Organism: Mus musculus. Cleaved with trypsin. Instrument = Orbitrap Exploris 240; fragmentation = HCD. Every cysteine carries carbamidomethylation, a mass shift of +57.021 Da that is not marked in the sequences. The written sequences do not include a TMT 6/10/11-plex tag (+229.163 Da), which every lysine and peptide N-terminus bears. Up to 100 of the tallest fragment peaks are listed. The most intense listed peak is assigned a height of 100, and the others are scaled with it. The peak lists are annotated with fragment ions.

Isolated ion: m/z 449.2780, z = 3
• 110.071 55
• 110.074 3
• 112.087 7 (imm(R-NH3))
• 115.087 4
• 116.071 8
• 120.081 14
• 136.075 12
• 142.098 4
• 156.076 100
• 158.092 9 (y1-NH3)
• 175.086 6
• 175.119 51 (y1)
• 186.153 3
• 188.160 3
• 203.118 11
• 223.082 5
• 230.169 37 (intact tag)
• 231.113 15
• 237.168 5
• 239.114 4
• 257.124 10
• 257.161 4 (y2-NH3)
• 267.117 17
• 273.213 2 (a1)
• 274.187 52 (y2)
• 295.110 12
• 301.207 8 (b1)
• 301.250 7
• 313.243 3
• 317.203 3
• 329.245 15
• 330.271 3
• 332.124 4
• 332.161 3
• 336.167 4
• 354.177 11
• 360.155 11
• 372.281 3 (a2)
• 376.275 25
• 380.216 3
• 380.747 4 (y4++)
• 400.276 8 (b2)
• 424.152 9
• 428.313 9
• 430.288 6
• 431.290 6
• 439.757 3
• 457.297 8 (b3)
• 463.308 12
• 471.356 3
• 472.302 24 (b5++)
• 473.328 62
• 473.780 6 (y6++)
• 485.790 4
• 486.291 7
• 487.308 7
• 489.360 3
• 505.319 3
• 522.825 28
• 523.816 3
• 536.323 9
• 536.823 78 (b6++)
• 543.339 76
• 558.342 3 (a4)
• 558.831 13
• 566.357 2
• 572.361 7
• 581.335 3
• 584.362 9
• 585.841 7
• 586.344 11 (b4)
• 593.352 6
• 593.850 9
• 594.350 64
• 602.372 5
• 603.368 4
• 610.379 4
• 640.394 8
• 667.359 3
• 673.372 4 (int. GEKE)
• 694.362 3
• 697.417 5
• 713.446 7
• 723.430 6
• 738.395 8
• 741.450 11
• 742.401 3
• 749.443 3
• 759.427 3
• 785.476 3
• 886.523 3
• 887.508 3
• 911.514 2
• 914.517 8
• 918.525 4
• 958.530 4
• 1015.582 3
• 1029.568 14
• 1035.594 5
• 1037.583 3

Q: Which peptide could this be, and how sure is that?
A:
1) AVGEKEVR 99%

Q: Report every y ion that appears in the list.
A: y1, y2, y4 and y6.